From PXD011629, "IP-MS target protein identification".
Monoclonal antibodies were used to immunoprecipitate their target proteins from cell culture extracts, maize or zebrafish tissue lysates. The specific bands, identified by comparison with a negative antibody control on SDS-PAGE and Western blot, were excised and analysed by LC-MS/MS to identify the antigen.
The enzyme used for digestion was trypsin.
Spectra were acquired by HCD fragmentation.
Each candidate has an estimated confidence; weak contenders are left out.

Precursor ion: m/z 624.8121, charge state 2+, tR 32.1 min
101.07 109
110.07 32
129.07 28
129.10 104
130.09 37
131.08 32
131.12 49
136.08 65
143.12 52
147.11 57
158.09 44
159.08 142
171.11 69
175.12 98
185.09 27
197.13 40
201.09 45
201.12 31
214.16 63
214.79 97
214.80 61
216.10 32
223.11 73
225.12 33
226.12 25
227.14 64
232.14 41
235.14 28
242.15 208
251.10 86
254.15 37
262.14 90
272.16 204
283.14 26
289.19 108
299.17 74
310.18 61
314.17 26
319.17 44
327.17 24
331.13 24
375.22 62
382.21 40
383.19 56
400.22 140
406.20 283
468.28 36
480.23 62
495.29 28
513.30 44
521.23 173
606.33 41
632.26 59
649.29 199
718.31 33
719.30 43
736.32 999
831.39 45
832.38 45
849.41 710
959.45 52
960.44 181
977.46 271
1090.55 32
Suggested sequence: VATQEKEGSSGR, probability 0.99
Modifications: none | Elemental formula: C49H85N17O21 | Theoretical neutral mass: 1247.6106 Da | Share of listed intensity explained: 41% | Observed mass: 1247.610 Da | Order taken from the database: V1-A2, E5-G8
Peaks accounted for: y1 (175.12); y2 (232.14); y3 (319.17); y4 (406.20); y8 (849.41); y9 (977.46); b2 (171.11); b3 (272.16); b4 (400.22); y1-NH3 (158.09); y8-H2O (831.39); y8-NH3 (832.38); y9-H2O (959.45); y9-NH3 (960.44); y9-H2O^2 (480.23); b3-H2O (254.15); b4-H2O (382.21); b4-NH3 (383.19); a2 (143.12); immonium Q (101.07)